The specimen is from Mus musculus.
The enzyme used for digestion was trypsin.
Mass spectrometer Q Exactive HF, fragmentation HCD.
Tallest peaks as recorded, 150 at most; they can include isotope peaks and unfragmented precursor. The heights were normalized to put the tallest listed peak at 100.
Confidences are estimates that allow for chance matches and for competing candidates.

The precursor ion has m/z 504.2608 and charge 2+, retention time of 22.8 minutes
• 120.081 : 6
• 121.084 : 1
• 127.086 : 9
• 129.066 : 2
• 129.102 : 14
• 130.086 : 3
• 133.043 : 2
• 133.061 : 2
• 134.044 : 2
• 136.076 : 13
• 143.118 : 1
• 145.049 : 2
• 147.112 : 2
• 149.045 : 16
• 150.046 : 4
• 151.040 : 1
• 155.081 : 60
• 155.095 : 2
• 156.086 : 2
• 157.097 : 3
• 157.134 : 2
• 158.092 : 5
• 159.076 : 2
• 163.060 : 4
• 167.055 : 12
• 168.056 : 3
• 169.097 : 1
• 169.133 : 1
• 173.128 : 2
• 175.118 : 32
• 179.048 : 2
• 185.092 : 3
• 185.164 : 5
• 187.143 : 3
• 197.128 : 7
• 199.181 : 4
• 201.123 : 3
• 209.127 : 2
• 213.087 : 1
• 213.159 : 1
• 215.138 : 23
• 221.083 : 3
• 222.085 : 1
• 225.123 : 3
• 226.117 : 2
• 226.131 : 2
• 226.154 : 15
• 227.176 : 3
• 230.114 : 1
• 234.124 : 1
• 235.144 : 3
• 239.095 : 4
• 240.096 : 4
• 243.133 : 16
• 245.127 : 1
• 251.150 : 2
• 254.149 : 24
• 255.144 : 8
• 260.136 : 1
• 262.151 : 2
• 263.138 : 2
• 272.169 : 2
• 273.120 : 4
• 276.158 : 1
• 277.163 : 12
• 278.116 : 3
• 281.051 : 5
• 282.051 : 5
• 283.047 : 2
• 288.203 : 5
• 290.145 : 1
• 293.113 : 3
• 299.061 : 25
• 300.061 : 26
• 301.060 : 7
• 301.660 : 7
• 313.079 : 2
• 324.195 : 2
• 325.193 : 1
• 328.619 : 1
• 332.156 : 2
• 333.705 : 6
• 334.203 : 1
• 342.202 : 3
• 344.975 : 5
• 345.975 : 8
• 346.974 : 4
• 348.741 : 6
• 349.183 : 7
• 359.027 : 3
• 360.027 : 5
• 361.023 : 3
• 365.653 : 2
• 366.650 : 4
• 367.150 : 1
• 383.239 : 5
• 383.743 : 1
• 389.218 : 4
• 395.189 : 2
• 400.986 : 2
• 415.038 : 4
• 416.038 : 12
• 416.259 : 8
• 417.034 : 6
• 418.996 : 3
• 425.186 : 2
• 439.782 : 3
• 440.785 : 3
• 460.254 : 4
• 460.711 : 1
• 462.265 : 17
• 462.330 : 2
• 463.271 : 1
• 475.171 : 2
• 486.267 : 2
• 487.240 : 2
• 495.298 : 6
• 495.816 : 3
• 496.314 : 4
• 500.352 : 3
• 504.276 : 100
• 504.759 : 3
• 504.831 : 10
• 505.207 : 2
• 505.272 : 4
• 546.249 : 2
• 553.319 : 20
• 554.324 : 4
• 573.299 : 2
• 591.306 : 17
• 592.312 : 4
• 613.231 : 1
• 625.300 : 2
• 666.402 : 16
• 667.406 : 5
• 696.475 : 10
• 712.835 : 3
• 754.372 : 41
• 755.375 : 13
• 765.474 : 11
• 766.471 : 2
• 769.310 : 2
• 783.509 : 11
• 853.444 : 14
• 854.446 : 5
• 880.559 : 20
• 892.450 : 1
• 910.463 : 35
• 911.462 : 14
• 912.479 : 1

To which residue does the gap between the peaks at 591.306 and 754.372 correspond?
Gap 163.066: tyrosine (Y), residue mass 163.063.

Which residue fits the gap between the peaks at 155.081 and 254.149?
That is a gap of 99.068, so it matches valine (V) (residue mass 99.068).

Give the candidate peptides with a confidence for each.
PGVYELSSR
Reliability: very strong, 99%

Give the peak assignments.
155.081 is b2+ | 754.372 is y6+ | 910.463 is y8+ | 175.118 is y1+ | 254.149 is b3+ | 591.306 is y5+ | 462.265 is y4+ | 226.154 is a3+ | 911.462 is y8+ isotope | 853.444 is y7+ | 755.375 is y6+ isotope | 136.076 is imm. Y | 127.086 is a2+ | 349.183 is y3+ | 854.446 is y7+ isotope | 158.092 is y1-NH3+ | 592.312 is y5+ isotope | 573.299 is y5-H2O+ | 332.156 is y3-NH3+ | 262.151 is y2+ | 156.086 is b2+ isotope | 546.249 is b5+ | 463.271 is y4+ isotope | 892.450 is y8-H2O+ | 245.127 is y2-NH3+

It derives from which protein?
Mucin-2 (Fcgbp, E9Q9C6), residues 2434 to 2442; it is shared, with other genes numbering 1.

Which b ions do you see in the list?
b2, b3 and b5.